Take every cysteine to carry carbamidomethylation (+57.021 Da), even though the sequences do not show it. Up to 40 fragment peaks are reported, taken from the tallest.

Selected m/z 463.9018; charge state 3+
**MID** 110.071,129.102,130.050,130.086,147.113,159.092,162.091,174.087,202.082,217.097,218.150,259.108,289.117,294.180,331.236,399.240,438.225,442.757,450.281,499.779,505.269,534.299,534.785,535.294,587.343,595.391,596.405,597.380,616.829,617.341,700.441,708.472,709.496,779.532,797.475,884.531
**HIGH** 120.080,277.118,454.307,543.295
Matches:
* (ac)-DFSNSPLHRFK	high
PTMs: acetylation on the N-terminus; Elemental formula: C63H92N18O18; Share of listed intensity explained: 69%; Taxon: Homo sapiens; Stretches of unproven order: P6-L7
Identified fragments: {"y1": 147.113, "y2": 294.180, "y3": 450.281, "y4": 587.343, "y6": 797.475, "y6++": 399.240, "y7++": 442.757, "y8++": 499.779, "y9++": 543.295, "y10++": 616.829, "y1-H2O": 129.102, "y1-NH3": 130.086, "y9-NH3++": 534.785, "a1": 130.050, "a2": 277.118, "internal SN-CO": 174.087, "internal SN": 202.082, "imm(H)": 110.071, "imm(F)": 120.080}

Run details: Species: Homo sapiens. Protease for the digest: trypsin. Acquired with HCD fragmentation.